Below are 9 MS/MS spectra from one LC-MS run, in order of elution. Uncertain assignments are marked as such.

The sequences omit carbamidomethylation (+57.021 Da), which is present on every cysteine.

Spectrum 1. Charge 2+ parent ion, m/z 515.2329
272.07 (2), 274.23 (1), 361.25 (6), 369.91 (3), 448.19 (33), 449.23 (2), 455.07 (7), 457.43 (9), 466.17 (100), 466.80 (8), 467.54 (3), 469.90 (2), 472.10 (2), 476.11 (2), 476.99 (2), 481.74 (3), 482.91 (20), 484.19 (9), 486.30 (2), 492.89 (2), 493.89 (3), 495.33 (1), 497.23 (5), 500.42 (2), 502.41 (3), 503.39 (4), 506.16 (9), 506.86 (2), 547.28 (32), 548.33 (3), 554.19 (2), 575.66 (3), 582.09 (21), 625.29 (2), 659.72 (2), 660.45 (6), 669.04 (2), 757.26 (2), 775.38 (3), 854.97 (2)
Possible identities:
#1 SS[Phospho]DIVSSVR (tentative)
#2 S[Phospho]SDIVSSVR (tentative)
Positional isomers that this scan does not fully resolve.
Marked peaks, assuming the first:
272.07 2 b3-98
274.23 1 none
361.25 6 y3
369.91 3 b3
448.19 33 y4
449.23 2 y4+i
455.07 7 a4
457.43 9 none
466.17 100 precursor-98^2
466.80 8 none
467.54 3 none
469.90 2 none
472.10 2 none
476.11 2 none
476.99 2 none
481.74 3 none
482.91 20 b4
484.19 9 b5-98
486.30 2 none
492.89 2 none
493.89 3 none
495.33 1 none
497.23 5 none
500.42 2 none
502.41 3 none
503.39 4 none
506.16 9 precursor-18^2
506.86 2 none
547.28 32 y5
548.33 3 y5+i
554.19 2 none
575.66 3 none
582.09 21 b5
625.29 2 none
659.72 2 none
660.45 6 y6
669.04 2 b6
757.26 2 none
775.38 3 y7
854.97 2 none

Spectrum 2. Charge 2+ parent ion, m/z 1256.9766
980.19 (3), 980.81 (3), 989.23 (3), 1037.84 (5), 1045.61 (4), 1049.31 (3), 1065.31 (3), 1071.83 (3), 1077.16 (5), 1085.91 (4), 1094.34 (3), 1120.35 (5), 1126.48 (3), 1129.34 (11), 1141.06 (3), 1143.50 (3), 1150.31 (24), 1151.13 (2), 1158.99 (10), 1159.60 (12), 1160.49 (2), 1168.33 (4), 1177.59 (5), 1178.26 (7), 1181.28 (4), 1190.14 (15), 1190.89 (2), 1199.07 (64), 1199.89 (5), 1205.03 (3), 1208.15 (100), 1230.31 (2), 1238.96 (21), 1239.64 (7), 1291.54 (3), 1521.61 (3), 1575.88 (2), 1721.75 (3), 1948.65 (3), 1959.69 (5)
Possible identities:
#1 ASS[Phospho]IDS[Phospho]ASNTELQTHDMSSDEK (doubtful)
#2 AS[Phospho]SIDS[Phospho]ASNTELQTHDMSSDEK (doubtful)
#3 ASS[Phospho]IDSAS[Phospho]NTELQTHDMSSDEK (doubtful)
#4 ASS[Phospho]IDSASNT[Phospho]ELQTHDMSSDEK (doubtful)
Positional isomers that this scan does not fully resolve.
Marked peaks, assuming the first:
980.19 3 none
980.81 3 none
989.23 3 none
1037.84 5 y18^2
1045.61 4 y19-98^2
1049.31 3 y9
1065.31 3 none
1071.83 3 none
1077.16 5 b10-17
1085.91 4 none
1094.34 3 b10
1120.35 5 none
1126.48 3 none
1129.34 11 y20-98^2
1141.06 3 none
1143.50 3 none
1150.31 24 none
1151.13 2 none
1158.99 10 none
1159.60 12 y10-18
1160.49 2 none
1168.33 4 none
1177.59 5 y10
1178.26 7 none
1181.28 4 none
1190.14 15 none
1190.89 2 none
1199.07 64 none
1199.89 5 none
1205.03 3 none
1208.15 100 precursor-98^2
1230.31 2 none
1238.96 21 none
1239.64 7 none
1291.54 3 none
1521.61 3 none
1575.88 2 none
1721.75 3 y15
1948.65 3 b17
1959.69 5 y17

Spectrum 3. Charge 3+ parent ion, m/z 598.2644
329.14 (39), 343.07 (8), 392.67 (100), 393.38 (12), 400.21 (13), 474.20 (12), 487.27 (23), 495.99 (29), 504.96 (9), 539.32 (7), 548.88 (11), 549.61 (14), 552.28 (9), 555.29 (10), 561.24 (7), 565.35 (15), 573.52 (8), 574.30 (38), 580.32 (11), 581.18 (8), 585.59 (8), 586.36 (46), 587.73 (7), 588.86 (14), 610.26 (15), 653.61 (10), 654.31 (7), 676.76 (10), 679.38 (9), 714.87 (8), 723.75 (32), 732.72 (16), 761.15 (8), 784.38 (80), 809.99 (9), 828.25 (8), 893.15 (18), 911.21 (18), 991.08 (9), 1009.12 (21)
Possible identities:
#1 SS[Phospho]SVGSSSSYPISSAGPR (doubtful)
#2 SSS[Phospho]VGSSSSYPISSAGPR (doubtful)
#3 S[Phospho]SSVGSSSSYPISSAGPR (doubtful)
#4 SSSVGS[Phospho]SSSYPISSAGPR (doubtful)
Positional isomers that this scan does not fully resolve.
Marked peaks, assuming the first:
329.14 39 y3
343.07 8 b4-98
392.67 100 y8^2
393.38 12 none
400.21 13 y4
474.20 12 y9^2
487.27 23 y5
495.99 29 none
504.96 9 b11-98^2 or b10^2
539.32 7 none
548.88 11 none
549.61 14 none
552.28 9 y11-18^2
555.29 10 none
561.24 7 none
565.35 15 none
573.52 8 none
574.30 38 y6
580.32 11 none
581.18 8 none
585.59 8 none
586.36 46 none
587.73 7 none
588.86 14 none
610.26 15 b12^2
653.61 10 b13^2
654.31 7 none
676.76 10 y14^2
679.38 9 none
714.87 8 none
723.75 32 b15-18^2
732.72 16 b15^2
761.15 8 none
784.38 80 y8
809.99 9 b17^2
828.25 8 b9-18
893.15 18 none
911.21 18 none
991.08 9 none
1009.12 21 none

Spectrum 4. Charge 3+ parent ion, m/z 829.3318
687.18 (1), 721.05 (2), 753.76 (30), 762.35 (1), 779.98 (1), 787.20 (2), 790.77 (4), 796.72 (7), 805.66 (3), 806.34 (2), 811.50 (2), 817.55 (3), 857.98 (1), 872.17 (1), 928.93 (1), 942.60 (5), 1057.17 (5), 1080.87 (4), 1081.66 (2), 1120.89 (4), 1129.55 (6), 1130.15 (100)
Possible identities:
#1 NLPSSMFVSSDDAS[Phospho]RS[Phospho]PASGEGK (doubtful)
#2 NLPSSMFVSSDDASRS[Phospho]PAS[Phospho]GEGK (doubtful)
#3 NLPSSMFVSSDDAS[Phospho]RSPAS[Phospho]GEGK (doubtful)
Positional isomers that this scan does not fully resolve.
Marked peaks, assuming the first:
687.18 1 none
721.05 2 none
753.76 30 y21^3
762.35 1 none
779.98 1 none
787.20 2 none
790.77 4 none
796.72 7 none
805.66 3 y15^2
806.34 2 none
811.50 2 none
817.55 3 none
857.98 1 none
872.17 1 none
928.93 1 none
942.60 5 none
1057.17 5 none
1080.87 4 y21-98^2
1081.66 2 none
1120.89 4 y21-18^2
1129.55 6 none
1130.15 100 y21^2

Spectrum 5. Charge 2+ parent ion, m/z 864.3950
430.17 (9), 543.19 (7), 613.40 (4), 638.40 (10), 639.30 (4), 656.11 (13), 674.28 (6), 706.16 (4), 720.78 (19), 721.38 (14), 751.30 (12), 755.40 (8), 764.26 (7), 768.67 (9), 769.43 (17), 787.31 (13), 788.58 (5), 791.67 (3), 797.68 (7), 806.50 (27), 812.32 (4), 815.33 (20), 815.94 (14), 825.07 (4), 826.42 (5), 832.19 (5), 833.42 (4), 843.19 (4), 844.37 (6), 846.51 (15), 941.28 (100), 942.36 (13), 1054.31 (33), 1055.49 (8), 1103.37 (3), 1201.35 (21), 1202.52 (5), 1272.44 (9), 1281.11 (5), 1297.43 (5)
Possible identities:
#1 LSSPAAFLPACSS[Phospho]PSR (leaning)
#2 LSSPAAFLPACSSPS[Phospho]R (doubtful)
#3 LSSPAAFLPACS[Phospho]SPSR (doubtful)
Positional isomers that this scan does not fully resolve.
Marked peaks, assuming the first:
430.17 9 none
543.19 7 none
613.40 4 none
638.40 10 none
639.30 4 none
656.11 13 b7-18
674.28 6 b7
706.16 4 none
720.78 19 y13^2
721.38 14 none
751.30 12 none
755.40 8 y14-18^2
764.26 7 y14^2
768.67 9 none
769.43 17 b8-18
787.31 13 b8
788.58 5 none
791.67 3 none
797.68 7 none
806.50 27 none
812.32 4 none
815.33 20 precursor-98^2
815.94 14 none
825.07 4 none
826.42 5 none
832.19 5 none
833.42 4 none
843.19 4 y8-98
844.37 6 y7
846.51 15 none
941.28 100 y8
942.36 13 y8+i
1054.31 33 y9
1055.49 8 y9+i
1103.37 3 y10-98
1201.35 21 y10
1202.52 5 b12
1272.44 9 y11
1281.11 5 none
1297.43 5 none

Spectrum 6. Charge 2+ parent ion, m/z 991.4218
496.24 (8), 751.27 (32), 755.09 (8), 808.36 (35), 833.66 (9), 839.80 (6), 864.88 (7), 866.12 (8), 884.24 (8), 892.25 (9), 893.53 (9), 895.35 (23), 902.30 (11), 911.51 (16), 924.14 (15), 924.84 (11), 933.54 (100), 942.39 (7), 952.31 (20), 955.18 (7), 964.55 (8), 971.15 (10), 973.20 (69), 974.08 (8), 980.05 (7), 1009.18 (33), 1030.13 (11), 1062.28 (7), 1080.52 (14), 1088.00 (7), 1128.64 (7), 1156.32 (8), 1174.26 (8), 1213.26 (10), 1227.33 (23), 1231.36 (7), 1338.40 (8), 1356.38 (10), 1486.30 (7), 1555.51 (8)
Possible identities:
#1 ISDYFEFAGGSGPGTS[Phospho]PGR (fairly confident)
Mods: phosphorylation on S16 | Precursor error: +1.8 ppm | Share of listed intensity explained: 63%
Marked peaks:
496.24 8 none
751.27 32 y7
755.09 8 b6
808.36 35 y8
833.66 9 y16^2
839.80 6 none
864.88 7 none
866.12 8 none
884.24 8 b7-18
892.25 9 none
893.53 9 none
895.35 23 y9
902.30 11 b7
911.51 16 y11-98
924.14 15 none
924.84 11 none
933.54 100 none
942.39 7 none
952.31 20 y10
955.18 7 b8-18
964.55 8 none
971.15 10 none
973.20 69 b8
974.08 8 b8+i
980.05 7 none
1009.18 33 y11
1030.13 11 b9
1062.28 7 y12-18
1080.52 14 y12
1088.00 7 none
1128.64 7 none
1156.32 8 b11-18
1174.26 8 b11
1213.26 10 b12-18
1227.33 23 y13
1231.36 7 b12
1338.40 8 y14-18
1356.38 10 y14
1486.30 7 none
1555.51 8 b16-98

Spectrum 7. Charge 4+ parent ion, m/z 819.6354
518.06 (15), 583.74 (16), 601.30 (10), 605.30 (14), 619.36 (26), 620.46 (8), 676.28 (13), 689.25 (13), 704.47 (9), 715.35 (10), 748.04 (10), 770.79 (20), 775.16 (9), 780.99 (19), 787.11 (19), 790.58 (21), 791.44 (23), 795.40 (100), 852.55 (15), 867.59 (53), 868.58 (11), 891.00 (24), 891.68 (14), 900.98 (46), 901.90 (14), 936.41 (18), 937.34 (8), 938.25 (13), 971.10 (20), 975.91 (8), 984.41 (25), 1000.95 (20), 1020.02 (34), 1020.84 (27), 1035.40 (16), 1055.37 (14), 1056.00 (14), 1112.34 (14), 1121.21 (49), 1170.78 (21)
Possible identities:
#1 APTTALPQGVVMAAS[Phospho]PGSLHS[Phospho]PQQLAEEATR (leaning)
#2 APTTALPQGVVMAAS[Phospho]PGS[Phospho]LHSPQQLAEEATR (doubtful)
Positional isomers that this scan does not fully resolve.
Marked peaks, assuming the first:
518.06 15 none
583.74 16 none
601.30 10 none
605.30 14 y5
619.36 26 none
620.46 8 none
676.28 13 y6
689.25 13 none
704.47 9 none
715.35 10 none
748.04 10 none
770.79 20 none
775.16 9 none
780.99 19 none
787.11 19 b16^2
790.58 21 none
791.44 23 none
795.40 100 precursor-98^4
852.55 15 y15^2
867.59 53 none
868.58 11 none
891.00 24 none
891.68 14 none
900.98 46 y16^2
901.90 14 none
936.41 18 b10
937.34 8 b10+i
938.25 13 none
971.10 20 y18-98^2
975.91 8 none
984.41 25 y17^2 or b20^2
1000.95 20 none
1020.02 34 y18^2
1020.84 27 none
1035.40 16 b11
1055.37 14 y19^2
1056.00 14 none
1112.34 14 none
1121.21 49 y20^2
1170.78 21 y21^2

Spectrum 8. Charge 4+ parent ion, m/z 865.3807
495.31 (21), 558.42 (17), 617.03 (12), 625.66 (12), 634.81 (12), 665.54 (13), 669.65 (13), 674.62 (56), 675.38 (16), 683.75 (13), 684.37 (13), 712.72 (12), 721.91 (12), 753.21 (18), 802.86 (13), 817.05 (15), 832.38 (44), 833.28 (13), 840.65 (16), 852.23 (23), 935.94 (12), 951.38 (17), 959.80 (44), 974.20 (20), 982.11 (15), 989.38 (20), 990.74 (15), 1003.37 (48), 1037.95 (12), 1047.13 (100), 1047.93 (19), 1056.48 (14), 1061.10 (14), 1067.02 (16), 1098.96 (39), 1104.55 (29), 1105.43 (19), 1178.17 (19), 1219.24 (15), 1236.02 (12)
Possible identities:
#1 RCS[Phospho]VTS[Phospho]VESTVSSGTQTAIQDDPEQFEVIK (doubtful)
#2 RCS[Phospho]VT[Phospho]SVESTVSSGTQTAIQDDPEQFEVIK (doubtful)
#3 RCS[Phospho]VTSVES[Phospho]TVSSGTQTAIQDDPEQFEVIK (doubtful)
#4 RCSVT[Phospho]S[Phospho]VESTVSSGTQTAIQDDPEQFEVIK (doubtful)
Positional isomers that this scan does not fully resolve.
Marked peaks, assuming the first:
495.31 21 y8^2
558.42 17 none
617.03 12 none
625.66 12 none
634.81 12 b11-98^2
665.54 13 none
669.65 13 none
674.62 56 y11^2 or b11-18^2
675.38 16 none
683.75 13 b11^2
684.37 13 none
712.72 12 none
721.91 12 b13-98^2
753.21 18 b6-98
802.86 13 none
817.05 15 y14^2
832.38 44 none
833.28 13 none
840.65 16 none
852.23 23 b7-98
935.94 12 none
951.38 17 none
959.80 44 y17^2
974.20 20 none
982.11 15 none
989.38 20 y8
990.74 15 b18-18^2
1003.37 48 y18^2
1037.95 12 none
1047.13 100 y19^2
1047.93 19 none
1056.48 14 b19^2
1061.10 14 none
1067.02 16 none
1098.96 39 none
1104.55 29 y9
1105.43 19 y9+i
1178.17 19 b21^2
1219.24 15 y10
1236.02 12 none

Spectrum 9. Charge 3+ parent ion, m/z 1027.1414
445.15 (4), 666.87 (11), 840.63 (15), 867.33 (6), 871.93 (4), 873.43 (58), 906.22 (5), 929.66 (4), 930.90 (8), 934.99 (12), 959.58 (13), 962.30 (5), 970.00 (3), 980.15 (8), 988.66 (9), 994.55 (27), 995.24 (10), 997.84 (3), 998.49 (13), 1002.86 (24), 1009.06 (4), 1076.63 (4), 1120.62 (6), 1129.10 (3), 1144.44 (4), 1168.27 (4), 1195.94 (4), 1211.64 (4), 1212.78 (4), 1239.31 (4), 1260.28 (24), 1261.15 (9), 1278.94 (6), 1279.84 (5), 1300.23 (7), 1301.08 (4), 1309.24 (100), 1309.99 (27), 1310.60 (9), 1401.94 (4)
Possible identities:
#1 YLSVPPS[Phospho]PSISESRS[Phospho]PPEGDTTLFLSR (tentative)
#2 YLSVPPSPS[Phospho]ISESRS[Phospho]PPEGDTTLFLSR (doubtful)
#3 YLSVPPS[Phospho]PSISES[Phospho]RSPPEGDTTLFLSR (doubtful)
#4 YLSVPPS[Phospho]PSISESRSPPEGDTTLFLS[Phospho]R (doubtful)
Positional isomers that this scan does not fully resolve.
Marked peaks, assuming the first:
445.15 4 b4-18
666.87 11 y12^2
840.63 15 y23-98^3 or y22^3
867.33 6 none
871.93 4 y15^2
873.43 58 y23^3 or y24-98^3
906.22 5 y24^3
929.66 4 none
930.90 8 y17-98^2
934.99 12 none
959.58 13 none
962.30 5 none
970.00 3 none
980.15 8 y17^2
988.66 9 none
994.55 27 precursor-98^3
995.24 10 none
997.84 3 none
998.49 13 none
1002.86 24 none
1009.06 4 none
1076.63 4 none
1120.62 6 y10-18
1129.10 3 none
1144.44 4 none
1168.27 4 none
1195.94 4 none
1211.64 4 y22-98^2
1212.78 4 none
1239.31 4 none
1260.28 24 y23-98^2 or y22^2
1261.15 9 none
1278.94 6 none
1279.84 5 none
1300.23 7 y23-18^2
1301.08 4 none
1309.24 100 y23^2
1309.99 27 y24-98^2
1310.60 9 none
1401.94 4 none

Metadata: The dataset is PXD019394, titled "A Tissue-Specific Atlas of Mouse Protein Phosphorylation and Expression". The biological material was derived from Mus musculus. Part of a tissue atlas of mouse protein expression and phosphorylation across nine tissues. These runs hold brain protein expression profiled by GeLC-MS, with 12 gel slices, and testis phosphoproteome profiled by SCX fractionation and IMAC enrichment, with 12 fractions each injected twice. The digesting enzyme was trypsin. Which instrument and fragmentation? LTQ Orbitrap and CID. Fragment tolerance: 0.5 m/z.